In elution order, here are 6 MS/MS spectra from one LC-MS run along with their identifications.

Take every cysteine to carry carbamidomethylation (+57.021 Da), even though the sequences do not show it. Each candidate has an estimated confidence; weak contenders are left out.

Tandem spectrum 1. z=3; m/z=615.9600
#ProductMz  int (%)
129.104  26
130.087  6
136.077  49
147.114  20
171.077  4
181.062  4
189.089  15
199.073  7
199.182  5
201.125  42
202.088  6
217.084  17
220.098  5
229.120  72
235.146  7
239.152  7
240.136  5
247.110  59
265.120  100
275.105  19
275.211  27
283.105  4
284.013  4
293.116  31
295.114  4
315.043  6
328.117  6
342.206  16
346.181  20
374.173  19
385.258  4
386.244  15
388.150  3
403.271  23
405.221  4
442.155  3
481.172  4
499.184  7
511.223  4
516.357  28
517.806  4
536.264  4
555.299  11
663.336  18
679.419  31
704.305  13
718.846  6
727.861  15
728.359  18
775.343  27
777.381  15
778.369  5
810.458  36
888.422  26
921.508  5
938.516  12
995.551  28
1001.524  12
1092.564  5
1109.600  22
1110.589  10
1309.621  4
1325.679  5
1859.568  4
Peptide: EYVESENGQMYIQKK
Probability correct: 0.90
Mods: none; Error: -1.8 ppm; Share of listed intensity explained: 73%; Protein's organism: Homo sapiens
Annotated peaks:
  147.114 y1
  275.211 y2
  403.271 y3
  516.357 y4
  679.419 y5
  810.458 y6
  938.516 y7
  995.551 y8
  1109.600 y9
  555.299 y9++
  1325.679 y11
  663.336 y11++
  727.861 y12++
  777.381 y13++
  293.116 b2
  129.104 y1-H2O
  130.087 y1-NH3
  385.258 y3-H2O
  386.244 y3-NH3
  921.508 y7-NH3
  1092.564 y9-NH3
  718.846 y12-H2O++
  275.105 b2-H2O
  374.173 b3-H2O
  265.120 a2
  189.089 int ES-CO
  199.073 int ES-H2O
  201.125 int VE-CO
  217.084 int ES
  229.120 int VE
  295.114 int MY
  388.150 int SENG
  405.221 int YIQ
  136.077 immonium Y
  728.359 y12++ isotope

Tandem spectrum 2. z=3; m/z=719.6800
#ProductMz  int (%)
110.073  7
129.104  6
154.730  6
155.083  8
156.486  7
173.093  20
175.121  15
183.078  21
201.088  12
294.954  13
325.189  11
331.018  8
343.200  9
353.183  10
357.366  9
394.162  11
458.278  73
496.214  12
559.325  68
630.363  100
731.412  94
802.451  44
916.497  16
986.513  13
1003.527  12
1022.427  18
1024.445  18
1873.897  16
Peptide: EAGLSQSHDDLSNATATPSVR at M+1
Probability correct: 0.90
Mods: none; Share of listed intensity explained: 78%; Protein's organism: Homo sapiens
Annotated peaks:
  175.121 y1
  458.278 y4
  559.325 y5
  630.363 y6
  731.412 y7
  802.451 y8
  916.497 y9
  1003.527 y10
  201.088 b2
  183.078 b2-H2O
  353.183 b4-H2O
  1022.427 b10-H2O
  173.093 a2
  110.073 immonium H

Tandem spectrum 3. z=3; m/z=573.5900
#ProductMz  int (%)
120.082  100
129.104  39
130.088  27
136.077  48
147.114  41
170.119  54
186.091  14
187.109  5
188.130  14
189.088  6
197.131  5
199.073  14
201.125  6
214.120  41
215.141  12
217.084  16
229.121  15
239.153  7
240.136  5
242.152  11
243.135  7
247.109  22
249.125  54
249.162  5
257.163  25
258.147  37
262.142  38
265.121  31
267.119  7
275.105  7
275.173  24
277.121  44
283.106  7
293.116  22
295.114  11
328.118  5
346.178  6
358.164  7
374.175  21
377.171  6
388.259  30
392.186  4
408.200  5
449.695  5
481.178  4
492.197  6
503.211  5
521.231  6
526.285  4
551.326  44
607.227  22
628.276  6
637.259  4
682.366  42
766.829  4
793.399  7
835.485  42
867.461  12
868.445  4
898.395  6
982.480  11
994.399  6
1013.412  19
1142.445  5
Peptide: EYVESEN[Deamidated]GQMYIQK
Probability correct: 0.85
Also possible: EYVESENGQ[Deamidated]MYIQK, probability 0.05
Same sequence; the site is what is uncertain.
Mods: deamidation on N7; Error: -1.4 ppm; Share of listed intensity explained: 40%; Protein's organism: Homo sapiens
Annotated peaks, taking the likeliest candidate:
  147.114 y1
  275.173 y2
  388.259 y3
  551.326 y4
  682.366 y5
  982.480 y8
  293.116 b2
  392.186 b3
  521.231 b4
  129.104 y1-H2O
  130.088 y1-NH3
  257.163 y2-H2O
  258.147 y2-NH3
  793.399 y6-NH3
  275.105 b2-H2O
  374.175 b3-H2O
  265.121 a2
  408.200 int MYI
  136.077 immonium Y

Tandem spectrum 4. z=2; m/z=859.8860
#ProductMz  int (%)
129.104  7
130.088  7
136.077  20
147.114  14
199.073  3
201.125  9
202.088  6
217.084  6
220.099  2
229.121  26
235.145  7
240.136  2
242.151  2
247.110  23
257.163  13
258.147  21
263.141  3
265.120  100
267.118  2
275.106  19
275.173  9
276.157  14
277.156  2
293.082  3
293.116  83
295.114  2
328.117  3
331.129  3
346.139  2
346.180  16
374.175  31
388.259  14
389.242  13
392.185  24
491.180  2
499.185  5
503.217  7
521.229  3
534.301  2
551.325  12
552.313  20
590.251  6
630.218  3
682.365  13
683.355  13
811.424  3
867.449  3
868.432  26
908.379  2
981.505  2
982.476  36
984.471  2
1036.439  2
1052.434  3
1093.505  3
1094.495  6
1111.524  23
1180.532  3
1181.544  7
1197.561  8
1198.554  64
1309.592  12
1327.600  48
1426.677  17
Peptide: EYVESENGQ[Deamidated]MYIQK
Probability correct: 0.85
Also possible: EYVESEN[Deamidated]GQMYIQK, probability 0.10; EYVESENGQMYIQ[Deamidated]K, probability 0.05
Same sequence; the site is what is uncertain.
Mods: deamidation on Q9; Error: +4.0 ppm; Share of listed intensity explained: 82%; Protein's organism: Homo sapiens
Annotated peaks, taking the likeliest candidate:
  147.114 y1
  275.173 y2
  388.259 y3
  551.325 y4
  682.365 y5
  868.432 y7
  982.476 y8
  1111.524 y9
  1198.554 y10
  1327.600 y11
  1426.677 y12
  293.116 b2
  392.185 b3
  521.229 b4
  908.379 b8
  129.104 y1-H2O
  130.088 y1-NH3
  257.163 y2-H2O
  258.147 y2-NH3
  534.301 y4-NH3
  1093.505 y9-H2O
  1094.495 y9-NH3
  1180.532 y10-H2O
  1309.592 y11-H2O
  275.106 b2-H2O
  374.175 b3-H2O
  503.217 b4-H2O
  590.251 b5-H2O
  265.120 a2
  199.073 int ES-H2O
  201.125 int VE-CO
  217.084 int ES
  229.121 int VE
  235.145 int YV-CO
  242.151 int IQ
  263.141 int YV
  267.118 int MY-CO
  277.156 int YI
  295.114 int MY
  331.129 int SEN
  136.077 immonium Y

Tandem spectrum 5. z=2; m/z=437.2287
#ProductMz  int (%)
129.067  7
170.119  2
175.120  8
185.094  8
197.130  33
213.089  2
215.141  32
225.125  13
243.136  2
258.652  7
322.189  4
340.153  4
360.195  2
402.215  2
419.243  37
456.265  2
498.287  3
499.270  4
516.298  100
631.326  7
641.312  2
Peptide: EIDPPFR
Probability correct: 0.99
Mods: none; Error: +4.2 ppm; Share of listed intensity explained: 82%; Protein's organism: Homo sapiens
Annotated peaks:
  175.120 y1
  322.189 y2
  419.243 y3
  516.298 y4
  258.652 y4++
  631.326 y5
  243.136 b2
  402.215 y3-NH3
  498.287 y4-H2O
  499.270 y4-NH3
  225.125 b2-H2O
  340.153 b3-H2O
  215.141 a2
  185.094 int DP-CO
  213.089 int DP

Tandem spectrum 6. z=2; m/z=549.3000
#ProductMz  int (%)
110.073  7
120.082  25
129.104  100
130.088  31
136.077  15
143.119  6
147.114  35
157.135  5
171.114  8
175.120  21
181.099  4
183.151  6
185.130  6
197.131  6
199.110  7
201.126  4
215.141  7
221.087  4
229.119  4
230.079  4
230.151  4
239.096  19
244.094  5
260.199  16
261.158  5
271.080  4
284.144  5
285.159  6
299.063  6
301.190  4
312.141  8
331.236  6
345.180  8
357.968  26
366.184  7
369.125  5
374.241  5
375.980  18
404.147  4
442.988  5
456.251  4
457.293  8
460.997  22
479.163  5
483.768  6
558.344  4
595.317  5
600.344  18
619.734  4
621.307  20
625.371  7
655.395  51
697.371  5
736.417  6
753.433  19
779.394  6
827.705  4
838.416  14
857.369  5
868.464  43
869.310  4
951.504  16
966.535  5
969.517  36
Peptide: KTN[Deamidated]QFFAIK
Probability correct: 0.90
Mods: deamidation on N3; Error: -5.7 ppm; Share of listed intensity explained: 47%; Protein's organism: Homo sapiens
Annotated peaks:
  147.114 y1
  260.199 y2
  331.236 y3
  625.371 y5
  753.433 y6
  868.464 y7
  969.517 y8
  230.151 b2
  345.180 b3
  838.416 b7
  951.504 b8
  129.104 y1-H2O
  130.088 y1-NH3
  736.417 y6-NH3
  366.184 int FFA
  120.082 immonium F

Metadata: Species of origin: Homo sapiens. Proteolysis was carried out with trypsin. Fragmentation method: HCD.